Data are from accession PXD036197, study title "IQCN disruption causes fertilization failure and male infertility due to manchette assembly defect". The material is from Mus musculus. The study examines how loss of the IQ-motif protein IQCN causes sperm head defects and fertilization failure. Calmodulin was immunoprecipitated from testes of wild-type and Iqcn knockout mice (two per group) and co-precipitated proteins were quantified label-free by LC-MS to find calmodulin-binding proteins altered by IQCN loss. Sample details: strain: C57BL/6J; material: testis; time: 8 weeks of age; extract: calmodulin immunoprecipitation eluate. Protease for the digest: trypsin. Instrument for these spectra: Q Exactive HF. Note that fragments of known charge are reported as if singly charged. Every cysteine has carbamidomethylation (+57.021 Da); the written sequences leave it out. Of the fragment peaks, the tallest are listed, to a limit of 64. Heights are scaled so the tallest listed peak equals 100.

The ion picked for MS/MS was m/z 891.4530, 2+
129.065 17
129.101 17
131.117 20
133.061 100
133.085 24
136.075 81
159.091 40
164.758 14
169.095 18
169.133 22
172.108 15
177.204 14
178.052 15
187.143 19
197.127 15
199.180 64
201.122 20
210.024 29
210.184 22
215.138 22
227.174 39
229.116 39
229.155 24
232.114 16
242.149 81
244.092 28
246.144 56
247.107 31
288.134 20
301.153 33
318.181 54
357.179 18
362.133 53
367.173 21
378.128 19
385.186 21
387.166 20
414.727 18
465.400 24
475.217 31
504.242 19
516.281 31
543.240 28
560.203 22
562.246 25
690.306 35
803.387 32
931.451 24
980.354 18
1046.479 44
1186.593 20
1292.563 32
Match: LQADDFLQDYTLLIN (99%)
Modified residues: none | Molecular formula: C81H124N18O27 | Explained intensity: 37% | Cleavages seen: 8 of 14 | Protein match: SUMO-activating enzyme subunit 2 (Uba2, Q9Z1F9) | Position in protein: 515-529 | Species: Mus musculus | Measured neutral mass: 1780.891 Da | Order not shown by the fragments: L1-Q2, A3-D5, Y10-L13
Interpreted peaks: 133.061 (y1) | 136.075 (imm. Y) | 229.116 (y2-NH3) | 242.149 (b2) | 246.144 (y2) | 357.179 (int LQD) | 378.128 (int DDF) | 504.242 (int DFLQ) | 543.240 (b5) | 690.306 (b6) | 803.387 (b7) | 931.451 (b8) | 1046.479 (b9)